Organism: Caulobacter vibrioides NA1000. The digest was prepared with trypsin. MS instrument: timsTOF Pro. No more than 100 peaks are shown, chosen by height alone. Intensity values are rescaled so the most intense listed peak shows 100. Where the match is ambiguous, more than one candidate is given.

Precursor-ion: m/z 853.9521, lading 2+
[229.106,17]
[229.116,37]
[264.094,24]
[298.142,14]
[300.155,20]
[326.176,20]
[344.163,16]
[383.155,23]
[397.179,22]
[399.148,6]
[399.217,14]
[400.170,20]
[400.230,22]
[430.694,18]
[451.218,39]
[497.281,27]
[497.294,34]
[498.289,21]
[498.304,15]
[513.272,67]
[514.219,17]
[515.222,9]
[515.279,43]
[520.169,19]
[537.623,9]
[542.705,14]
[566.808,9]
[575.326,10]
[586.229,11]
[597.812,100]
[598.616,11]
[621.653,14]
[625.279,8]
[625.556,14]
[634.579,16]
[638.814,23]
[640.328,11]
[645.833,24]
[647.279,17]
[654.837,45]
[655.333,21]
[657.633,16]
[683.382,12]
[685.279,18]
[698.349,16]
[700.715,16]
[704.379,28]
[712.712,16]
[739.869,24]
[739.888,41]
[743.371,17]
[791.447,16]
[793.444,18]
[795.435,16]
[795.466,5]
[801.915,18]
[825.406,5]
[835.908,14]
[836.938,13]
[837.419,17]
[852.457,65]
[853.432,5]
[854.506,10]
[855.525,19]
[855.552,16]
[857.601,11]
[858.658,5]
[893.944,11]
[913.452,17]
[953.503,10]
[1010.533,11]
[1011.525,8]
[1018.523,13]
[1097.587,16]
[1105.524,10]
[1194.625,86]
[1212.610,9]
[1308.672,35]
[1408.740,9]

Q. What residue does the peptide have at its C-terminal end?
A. R, that is, arginine.

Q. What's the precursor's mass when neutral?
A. A neutral mass of 1705.890 Da follows from (m/z − 1.00728) × 2.

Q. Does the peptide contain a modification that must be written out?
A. None.

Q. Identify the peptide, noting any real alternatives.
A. DLAVNPSGTGLGQPGAPR, 90%

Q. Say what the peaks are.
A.
b2	229.116
b3	300.155
y3-17	326.176
b4	399.217
y4	400.230
y5	497.281
b5	513.272
y13^2+	597.812
y14-18^2+	645.833
y14^2+	654.837
y14^2+ isotope	655.333
y15^2+	704.379
y16^2+	739.888
y8	795.435
b9-18	837.419
y10	953.503
y11	1010.533
y12	1097.587
y13	1194.625
y14	1308.672

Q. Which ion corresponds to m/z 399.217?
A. The annotation at m/z 399.217 is b4, which stands for the first 4 residues (DLAV), charge 1+.

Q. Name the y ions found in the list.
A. y4, y5, y8, y10, y11, y12, y13, y14, y15 and y16.